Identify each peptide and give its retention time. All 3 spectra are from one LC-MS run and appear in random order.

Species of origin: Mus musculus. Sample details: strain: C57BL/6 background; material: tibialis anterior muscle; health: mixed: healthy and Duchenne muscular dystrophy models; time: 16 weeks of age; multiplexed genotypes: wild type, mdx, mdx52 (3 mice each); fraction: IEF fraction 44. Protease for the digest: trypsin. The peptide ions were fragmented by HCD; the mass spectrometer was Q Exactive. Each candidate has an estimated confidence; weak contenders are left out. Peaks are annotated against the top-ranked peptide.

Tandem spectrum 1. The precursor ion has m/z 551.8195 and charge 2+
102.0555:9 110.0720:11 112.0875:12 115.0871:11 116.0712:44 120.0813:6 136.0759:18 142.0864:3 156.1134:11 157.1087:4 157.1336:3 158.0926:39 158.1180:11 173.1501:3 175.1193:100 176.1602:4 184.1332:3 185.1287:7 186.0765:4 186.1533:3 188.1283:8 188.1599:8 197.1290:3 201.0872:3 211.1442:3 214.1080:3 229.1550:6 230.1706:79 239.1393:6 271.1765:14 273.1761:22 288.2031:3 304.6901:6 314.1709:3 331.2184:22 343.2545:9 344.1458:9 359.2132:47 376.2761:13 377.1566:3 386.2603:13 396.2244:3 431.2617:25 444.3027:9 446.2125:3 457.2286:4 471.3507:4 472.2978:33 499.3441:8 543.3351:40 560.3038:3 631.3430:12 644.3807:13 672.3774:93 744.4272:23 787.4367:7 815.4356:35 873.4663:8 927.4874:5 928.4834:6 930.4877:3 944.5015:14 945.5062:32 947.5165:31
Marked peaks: 175.12 = y1 | 672.38 = b4 | 230.17 = tag ion | 359.21 = b1 | 543.34 = b3 | 158.09 = y1-NH3 | 815.44 = b5 | 472.30 = b2 | 431.26 = y3 | 744.43 = y6 | 331.22 = a1 | 271.18 = y2-NH3 | 644.38 = a4 | 112.09 = immonium R-NH3 | 631.34 = y5 | 444.30 = a2 | 102.06 = immonium E | 344.15 = int AEE(+14.02) | 787.44 = a5 | 185.13 = int LA | 457.23 = int LAEE(+14.02) | 157.11 = y1-H2O | 157.13 = int LA-CO | 201.09 = int AE | 314.17 = int LAE | 288.20 = y2 | 560.30 = y4
Putative peptide: (+229.16)-ELAEE(+14.02)LR
Posterior probability: 0.90
Recorded at 41.0 min

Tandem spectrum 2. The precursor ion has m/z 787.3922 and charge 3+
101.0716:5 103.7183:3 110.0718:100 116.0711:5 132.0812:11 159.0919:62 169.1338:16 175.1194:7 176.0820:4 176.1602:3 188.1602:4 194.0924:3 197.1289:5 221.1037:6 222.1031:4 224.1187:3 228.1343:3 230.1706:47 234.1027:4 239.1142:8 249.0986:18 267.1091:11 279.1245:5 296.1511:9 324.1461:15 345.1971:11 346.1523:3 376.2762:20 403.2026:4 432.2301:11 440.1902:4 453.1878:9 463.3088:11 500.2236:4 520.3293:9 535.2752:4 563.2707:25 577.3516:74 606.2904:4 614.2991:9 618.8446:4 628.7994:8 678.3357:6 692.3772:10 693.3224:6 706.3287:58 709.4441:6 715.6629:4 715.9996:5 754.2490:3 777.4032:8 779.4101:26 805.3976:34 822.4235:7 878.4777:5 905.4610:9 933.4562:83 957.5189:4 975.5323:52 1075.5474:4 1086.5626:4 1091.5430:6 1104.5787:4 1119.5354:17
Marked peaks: 110.07 = immonium H | 933.46 = b6 | 577.35 = y4 | 159.09 = immonium W | 706.33 = b4 | 975.53 = y8 | 230.17 = tag ion | 805.40 = b5 | 779.41 = y6 | 563.27 = b3 | 376.28 = y1 | 249.10 = int HE-H2O | 1119.54 = b7 | 169.13 = int PV-CO | 324.15 = int WH | 267.11 = int HE | 432.23 = b2 | 463.31 = y2 | 345.20 = b1 | 692.38 = y5 | 520.33 = y3 | 296.15 = int WH-CO | 905.46 = a6 | 453.19 = int WHE | 628.80 = b8++ | 777.40 = a5 | 239.11 = int HE-CO | 678.34 = a4 | 693.32 = b9++ | 1091.54 = a7 | 878.48 = y7 | 197.13 = int PV | 101.07 = immonium Q | 957.52 = y8-H2O | 1086.56 = y9-H2O | 1104.58 = y9 | 535.28 = a3 | 228.13 = int VQ
Putative peptide: (+229.16)-DSME(+14.02)VQWHEPVSDGGSK(+229.16)
Posterior probability: 0.90
Recorded at 40.6 min

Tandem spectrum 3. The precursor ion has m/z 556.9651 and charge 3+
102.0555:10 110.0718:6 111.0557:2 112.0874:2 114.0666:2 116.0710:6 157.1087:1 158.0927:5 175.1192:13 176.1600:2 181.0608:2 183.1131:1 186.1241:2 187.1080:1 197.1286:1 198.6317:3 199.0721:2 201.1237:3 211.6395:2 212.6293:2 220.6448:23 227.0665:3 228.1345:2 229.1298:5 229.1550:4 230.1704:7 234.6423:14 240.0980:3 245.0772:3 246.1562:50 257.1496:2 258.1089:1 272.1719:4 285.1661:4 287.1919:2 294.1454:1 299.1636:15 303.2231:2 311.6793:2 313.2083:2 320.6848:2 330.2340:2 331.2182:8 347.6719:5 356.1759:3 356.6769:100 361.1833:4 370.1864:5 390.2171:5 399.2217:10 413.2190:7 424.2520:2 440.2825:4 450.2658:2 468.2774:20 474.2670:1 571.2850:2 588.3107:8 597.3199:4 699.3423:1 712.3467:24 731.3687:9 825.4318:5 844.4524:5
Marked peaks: 356.68 = b4++ | 246.16 = y2 | 712.35 = b4 | 468.28 = b2 | 299.16 = b3++ | 234.64 = b2++ | 175.12 = y1 | 102.06 = immonium E | 731.37 = y6 | 331.22 = b1 | 588.31 = y5 | 413.22 = b5++ | 230.17 = tag ion | 110.07 = immonium H | 347.67 = b4-H2O++ | 844.45 = y7 | 825.43 = b5 | 158.09 = y1-NH3 | 229.13 = y2-NH3 | 597.32 = b3 | 440.28 = a2 | 361.18 = y3 | 229.16 = int LE(+14.02)-CO | 227.07 = int ED-H2O | 245.08 = int ED | 240.10 = int E(+14.02)N-H2O | 303.22 = a1 | 450.27 = b2-H2O | 571.29 = y5-NH3 | 257.15 = int LE(+14.02) | 228.13 = int NL | 112.09 = immonium R-NH3 | 474.27 = y4 | 258.11 = int E(+14.02)N | 157.11 = y1-H2O
Putative peptide: (+229.16)-THEDILE(+14.02)NLDAR
Posterior probability: 0.90
Recorded at 39.7 min